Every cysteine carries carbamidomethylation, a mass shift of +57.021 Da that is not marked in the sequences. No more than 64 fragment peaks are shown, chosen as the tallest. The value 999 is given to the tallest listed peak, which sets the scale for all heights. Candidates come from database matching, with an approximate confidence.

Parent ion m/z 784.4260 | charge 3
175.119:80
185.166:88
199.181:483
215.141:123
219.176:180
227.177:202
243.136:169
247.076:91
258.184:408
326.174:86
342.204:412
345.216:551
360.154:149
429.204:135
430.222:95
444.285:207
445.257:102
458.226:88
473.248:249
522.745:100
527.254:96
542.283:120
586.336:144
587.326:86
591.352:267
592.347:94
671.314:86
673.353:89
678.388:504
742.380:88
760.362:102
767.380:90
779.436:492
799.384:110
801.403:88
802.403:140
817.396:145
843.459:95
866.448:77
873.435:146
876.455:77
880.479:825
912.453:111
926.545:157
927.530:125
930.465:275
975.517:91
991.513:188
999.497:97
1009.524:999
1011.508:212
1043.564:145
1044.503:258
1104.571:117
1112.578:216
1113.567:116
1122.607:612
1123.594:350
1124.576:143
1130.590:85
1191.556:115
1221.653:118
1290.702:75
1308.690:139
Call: unidentified
Observed mass: 2350.256 Da

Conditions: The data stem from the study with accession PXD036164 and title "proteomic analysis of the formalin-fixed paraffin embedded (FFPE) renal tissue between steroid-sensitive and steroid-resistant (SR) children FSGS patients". Species sampled: Homo sapiens. The sample: material: kidney biopsy, formalin-fixed paraffin-embedded; clinical group: focal segmental glomerulosclerosis (children). The peptides come from proteins digested with trypsin. Fragmentation: HCD; instrument: Q Exactive HF.